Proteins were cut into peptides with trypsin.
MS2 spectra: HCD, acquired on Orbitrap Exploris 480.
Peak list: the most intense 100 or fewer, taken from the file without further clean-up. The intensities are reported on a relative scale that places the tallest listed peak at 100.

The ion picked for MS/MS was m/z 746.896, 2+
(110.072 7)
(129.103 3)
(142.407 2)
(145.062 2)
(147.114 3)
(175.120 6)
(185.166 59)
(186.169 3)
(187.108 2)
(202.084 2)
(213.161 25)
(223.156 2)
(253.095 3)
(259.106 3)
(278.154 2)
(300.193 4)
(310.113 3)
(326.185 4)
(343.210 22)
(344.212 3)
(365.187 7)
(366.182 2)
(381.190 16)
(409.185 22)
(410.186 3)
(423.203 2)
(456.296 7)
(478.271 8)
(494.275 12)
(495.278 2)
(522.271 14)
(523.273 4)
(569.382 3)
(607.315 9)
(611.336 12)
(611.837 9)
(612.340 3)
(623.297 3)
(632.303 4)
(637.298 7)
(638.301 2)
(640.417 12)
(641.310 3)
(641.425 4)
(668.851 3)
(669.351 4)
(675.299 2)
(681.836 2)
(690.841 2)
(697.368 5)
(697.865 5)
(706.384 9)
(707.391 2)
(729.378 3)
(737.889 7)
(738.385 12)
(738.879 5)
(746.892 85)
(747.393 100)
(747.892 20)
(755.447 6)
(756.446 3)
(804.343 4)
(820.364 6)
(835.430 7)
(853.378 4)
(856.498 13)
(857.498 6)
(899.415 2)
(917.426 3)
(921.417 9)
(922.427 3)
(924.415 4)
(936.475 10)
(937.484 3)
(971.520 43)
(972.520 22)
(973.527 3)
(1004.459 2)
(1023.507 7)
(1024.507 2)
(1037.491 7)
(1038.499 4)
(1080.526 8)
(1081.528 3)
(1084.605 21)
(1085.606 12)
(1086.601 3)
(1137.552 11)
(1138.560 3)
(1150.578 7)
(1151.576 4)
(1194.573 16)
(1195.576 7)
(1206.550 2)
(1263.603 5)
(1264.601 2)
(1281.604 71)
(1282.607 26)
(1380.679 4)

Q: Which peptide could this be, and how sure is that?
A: VGDHIDTDAIIPAR (99%)

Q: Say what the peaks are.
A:
imm(H): 110.072
a2: 129.103
y1: 175.120
y3-NH3: 326.185
y3: 343.210
y3 13C: 344.212
internal DHI: 366.182
a4: 381.190
b4: 409.185
b4 13C: 410.186
internal GDHI: 423.203
y4: 456.296
a5: 494.275
a5 13C: 495.278
b5: 522.271
b5 13C: 523.273
y5: 569.382
y11^2+: 611.336
y11^2+ 13C: 611.837
y11^2+ 13C2: 612.340
b6: 637.298
b6 13C: 638.301
y6: 640.417
y6 13C: 641.425
y12^2+: 668.851
y12^2+ 13C: 669.351
y13^2+: 697.368
y13^2+ 13C: 697.865
p-H2O^2+: 737.889
p-NH3^2+: 738.385
p^2+: 746.892
p^2+ 13C: 747.393
p^2+ 13C2: 747.892
y7: 755.447
y7 13C: 756.446
b8: 853.378
y8: 856.498
y8 13C: 857.498
b9: 924.415
y9: 971.520
y9 13C: 972.520
y9 13C2: 973.527
b10: 1037.491
b10 13C: 1038.499
y10: 1084.605
y10 13C: 1085.606
y10 13C2: 1086.601
b11: 1150.578
b11 13C: 1151.576
Probable second peptide in the scan: IVSGGGSTEVELSMK, charge 2, m/z 747.38; its peaks: y1 147.114, b2 213.161, y2 278.154, b3 300.193, y3 365.187, y4 478.271, y5 607.315, y6 706.384, y7 835.430, y8 936.475, y9 1023.507, y10 1080.526, y11 1137.552, y12 1194.573, y13 1281.604, y14 1380.679